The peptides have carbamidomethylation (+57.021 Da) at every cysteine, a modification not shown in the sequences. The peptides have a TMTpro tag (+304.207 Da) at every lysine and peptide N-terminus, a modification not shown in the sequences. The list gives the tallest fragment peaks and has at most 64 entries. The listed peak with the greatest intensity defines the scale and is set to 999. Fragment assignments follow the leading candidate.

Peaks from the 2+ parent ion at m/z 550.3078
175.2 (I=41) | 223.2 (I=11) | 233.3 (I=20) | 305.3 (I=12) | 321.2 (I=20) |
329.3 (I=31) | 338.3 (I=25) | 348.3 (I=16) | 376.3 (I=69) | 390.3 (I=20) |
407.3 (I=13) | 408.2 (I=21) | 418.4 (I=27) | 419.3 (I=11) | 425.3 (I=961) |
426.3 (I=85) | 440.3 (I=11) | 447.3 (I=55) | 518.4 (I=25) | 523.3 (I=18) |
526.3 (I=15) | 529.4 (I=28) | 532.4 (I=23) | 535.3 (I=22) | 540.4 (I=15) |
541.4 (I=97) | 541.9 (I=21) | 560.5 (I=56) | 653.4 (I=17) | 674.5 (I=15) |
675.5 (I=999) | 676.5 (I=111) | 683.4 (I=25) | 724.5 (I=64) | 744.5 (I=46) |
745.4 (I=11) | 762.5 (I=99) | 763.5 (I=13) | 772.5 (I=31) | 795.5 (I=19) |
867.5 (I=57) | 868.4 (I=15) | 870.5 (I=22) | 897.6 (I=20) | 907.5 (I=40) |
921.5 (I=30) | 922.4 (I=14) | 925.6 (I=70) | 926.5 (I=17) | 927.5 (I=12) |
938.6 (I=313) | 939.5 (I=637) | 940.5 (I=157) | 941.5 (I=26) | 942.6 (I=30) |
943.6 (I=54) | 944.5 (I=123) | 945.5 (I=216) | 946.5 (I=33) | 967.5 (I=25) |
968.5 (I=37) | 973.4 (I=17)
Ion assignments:
175.2 → y1
338.3 → y2
425.3 → y3
724.5 → y6
376.3 → b1
447.3 → b2
560.5 → b3
675.5 → b4
762.5 → b5
925.6 → b6
408.2 → y3-NH3
744.5 → b5-H2O
907.5 → b6-H2O
532.4 → a3
541.4 → precursor-H2O²⁺
426.3 → y3 isotope
676.5 → b4 isotope
745.4 → b5-H2O isotope
763.5 → b5 isotope
926.5 → b6 isotope
Candidate: AAIDSYR
Chance of being right: 0.99
Modifications: only the fixed ones | Theoretical neutral mass: 1098.5994 Da | Precursor error: +1.5 ppm | Explained intensity: 56% | Species: Homo sapiens | Neutral mass: 1098.601 Da | Order taken from the database: none

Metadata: Origin (species): Homo sapiens. Conditions of this sample: material: cultured cells; extract: OOPS interface (RNA-bound proteins); mixed conditions: mesothelioma patient-derived cell lines 7T, 8T, 13T and healthy primary control cells. Digestion was done with trypsin. The instrument in this experiment was Orbitrap Fusion Lumos; ions were fragmented by CID. Low-resolution MS/MS; allow 0.5 m/z on fragment masses.